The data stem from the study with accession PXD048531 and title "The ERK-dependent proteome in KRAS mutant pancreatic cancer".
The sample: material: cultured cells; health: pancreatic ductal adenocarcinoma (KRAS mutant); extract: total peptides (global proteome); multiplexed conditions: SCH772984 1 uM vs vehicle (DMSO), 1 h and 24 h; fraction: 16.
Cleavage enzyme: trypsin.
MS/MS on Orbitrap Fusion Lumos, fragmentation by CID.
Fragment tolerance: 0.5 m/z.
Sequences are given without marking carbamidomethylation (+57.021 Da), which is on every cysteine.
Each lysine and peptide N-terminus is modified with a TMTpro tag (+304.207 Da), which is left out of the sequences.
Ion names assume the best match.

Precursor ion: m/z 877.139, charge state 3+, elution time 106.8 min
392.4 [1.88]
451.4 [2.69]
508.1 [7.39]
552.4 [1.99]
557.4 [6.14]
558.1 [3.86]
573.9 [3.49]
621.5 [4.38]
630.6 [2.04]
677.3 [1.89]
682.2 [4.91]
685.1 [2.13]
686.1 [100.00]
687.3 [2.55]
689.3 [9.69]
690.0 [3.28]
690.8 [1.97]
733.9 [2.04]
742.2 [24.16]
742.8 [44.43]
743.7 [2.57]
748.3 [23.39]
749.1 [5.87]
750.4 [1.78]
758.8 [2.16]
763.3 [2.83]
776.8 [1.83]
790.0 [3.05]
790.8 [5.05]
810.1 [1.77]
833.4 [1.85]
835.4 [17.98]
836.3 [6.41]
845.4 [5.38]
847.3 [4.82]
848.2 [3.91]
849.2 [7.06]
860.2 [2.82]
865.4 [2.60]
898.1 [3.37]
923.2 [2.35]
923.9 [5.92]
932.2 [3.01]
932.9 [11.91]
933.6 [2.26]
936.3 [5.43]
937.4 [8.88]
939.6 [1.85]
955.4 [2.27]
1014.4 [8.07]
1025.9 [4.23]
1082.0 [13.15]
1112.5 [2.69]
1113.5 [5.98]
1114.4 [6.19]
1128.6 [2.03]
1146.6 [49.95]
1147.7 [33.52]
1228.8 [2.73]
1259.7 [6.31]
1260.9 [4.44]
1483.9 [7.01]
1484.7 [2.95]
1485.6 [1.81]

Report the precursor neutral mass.
The m/z less the proton mass (1.00728), all multiplied by 3, is 2628.395 Da.

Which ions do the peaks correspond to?
b10 2+ at 686.1, y10 at 1146.6, b11 2+ at 742.8, y10 isotope at 1147.7, y6 at 748.3, y7 at 835.4, b15-H2O 2+ or b15-NH3 2+ at 932.9, b4 at 689.3, b7 at 1014.4, b11 at 1483.9, y7 isotope at 836.3, y11 at 1259.7, b8 at 1113.5, y6 isotope at 749.1, y8 at 936.3, y11 isotope at 1260.9, y10 2+ at 573.9, b14 2+ at 898.1, b11 isotope at 1484.7, y13 2+ at 758.8

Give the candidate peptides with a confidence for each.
{"STPVPEVVQELPLTSPVDDFR": "99%"}

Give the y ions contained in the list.
y6, y7, y8, y10, y11 and y13.

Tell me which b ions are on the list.
b4, b7, b8, b10, b11 and b14.

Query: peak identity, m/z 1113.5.
m/z 1113.5 is assigned as b8, that is, the first 8 residues (STPVPEVV), charge 1+.

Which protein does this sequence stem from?
Occludin (OCLN, Q16625), residues 344 to 364.